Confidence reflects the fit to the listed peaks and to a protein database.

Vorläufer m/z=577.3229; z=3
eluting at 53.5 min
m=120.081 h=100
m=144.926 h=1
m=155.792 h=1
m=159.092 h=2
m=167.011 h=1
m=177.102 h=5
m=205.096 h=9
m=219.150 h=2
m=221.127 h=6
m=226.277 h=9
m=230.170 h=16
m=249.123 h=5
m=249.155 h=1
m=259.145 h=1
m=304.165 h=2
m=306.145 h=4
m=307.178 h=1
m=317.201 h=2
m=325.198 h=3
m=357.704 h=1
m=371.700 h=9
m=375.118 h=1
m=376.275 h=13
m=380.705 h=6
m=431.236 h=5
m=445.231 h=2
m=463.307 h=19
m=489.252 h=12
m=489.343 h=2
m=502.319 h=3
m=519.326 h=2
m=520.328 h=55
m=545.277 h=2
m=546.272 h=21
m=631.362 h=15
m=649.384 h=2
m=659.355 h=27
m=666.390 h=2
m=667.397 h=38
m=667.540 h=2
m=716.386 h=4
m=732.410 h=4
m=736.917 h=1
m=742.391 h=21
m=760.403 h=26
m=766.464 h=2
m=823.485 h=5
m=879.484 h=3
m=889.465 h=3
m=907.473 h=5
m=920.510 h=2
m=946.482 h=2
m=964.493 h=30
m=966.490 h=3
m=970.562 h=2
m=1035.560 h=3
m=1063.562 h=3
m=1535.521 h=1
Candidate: (tmt)-SGDGITFGVFGSK(tmt) [99%]
Formula: C73[13C]8H126N16[15N]2O23
Monoisotopic mass: 1728.9452 Da
Precursor error: +0.9 ppm
Share of listed intensity explained: 87%
Backbone bonds with an ion: 11 of 12
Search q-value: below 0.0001
Source protein: Nibrin (NBN, O60934)
Residues: 93-105
Protein's organism: Homo sapiens
Order taken from the database: G2-D3
Annotated peaks: 120.08 -> imm F; 177.10 -> FG-CO internal; 205.10 -> FG internal; 221.13 -> TF-CO internal; 230.17 -> tag ion; 249.12 -> TF internal; 304.17 -> FGV internal; 306.15 -> TFG internal; 317.20 -> b1; 325.20 -> y4-H2O(2+); 376.28 -> y1; 463.31 -> y2; 489.25 -> b3; 502.32 -> y3-H2O; 520.33 -> y3; 546.27 -> b4; 631.36 -> a5; 649.38 -> y4-H2O; 659.36 -> b5; 667.40 -> y4; 732.41 -> a6; 742.39 -> b6-H2O; 760.40 -> b6; 766.46 -> y5; 823.49 -> y6; 889.47 -> b7-H2O; 907.47 -> b7; 946.48 -> b8-H2O; 964.49 -> b8; 970.56 -> y7; 1035.56 -> a9; 1063.56 -> b9

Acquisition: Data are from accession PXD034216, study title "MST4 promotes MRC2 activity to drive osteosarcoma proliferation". Sample species: Homo sapiens. Protease used: trypsin. The instrument was Orbitrap Fusion, and the fragmentation method was HCD.